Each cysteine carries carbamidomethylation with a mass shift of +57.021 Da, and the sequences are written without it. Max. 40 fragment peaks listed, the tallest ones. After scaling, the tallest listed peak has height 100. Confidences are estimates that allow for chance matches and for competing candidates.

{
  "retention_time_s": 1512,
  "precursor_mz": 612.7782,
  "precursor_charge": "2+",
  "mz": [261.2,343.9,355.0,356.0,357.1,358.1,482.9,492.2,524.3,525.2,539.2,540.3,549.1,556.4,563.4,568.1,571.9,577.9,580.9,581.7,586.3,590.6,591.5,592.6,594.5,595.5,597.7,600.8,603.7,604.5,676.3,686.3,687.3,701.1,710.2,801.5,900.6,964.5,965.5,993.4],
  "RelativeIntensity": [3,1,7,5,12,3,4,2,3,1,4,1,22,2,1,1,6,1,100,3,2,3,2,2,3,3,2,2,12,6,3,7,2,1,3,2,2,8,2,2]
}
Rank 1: LM[+15.9949]YDHGM[+15.9949]IGR
Estimated probability: 0.99
Modifications: oxidation on M2 and oxidation on M7
Matched intensity: 20%
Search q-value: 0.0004
Source protein: Coproheme decarboxylase (chdC, A6QEP0)
Location: 168-177
Residues the ladder does not order: Y3-D4, G6-I8, G9-R10
Marked peaks: 686.3: y6, 964.5: y8, 482.9: y8++, 556.4: y9++, 261.2: b2, 539.2: b4, 676.3: b5, 993.4: b8, 603.7: prec-H2O++, 540.3: b4 isotope, 687.3: y6 isotope, 965.5: y8 isotope

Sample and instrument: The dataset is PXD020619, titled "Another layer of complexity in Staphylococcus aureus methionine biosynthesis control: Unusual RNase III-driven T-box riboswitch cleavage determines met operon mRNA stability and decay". The material is from Staphylococcus aureus subsp. aureus str. Newman. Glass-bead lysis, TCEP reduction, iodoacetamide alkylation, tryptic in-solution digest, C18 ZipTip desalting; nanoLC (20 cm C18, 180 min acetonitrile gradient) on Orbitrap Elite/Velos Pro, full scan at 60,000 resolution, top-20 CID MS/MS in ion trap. Conditions of this sample: strain: Newman; material: cells; medium: chemically defined medium without methionine; treatment: methionine addition after methionine deprivation; dose: 10 mM methionine; time: 60 min after methionine addition; method: Orbitrap Elite, label-free. The digestion used trypsin. Fragmentation type: CID. Expect fragment mass errors of up to 0.5 m/z.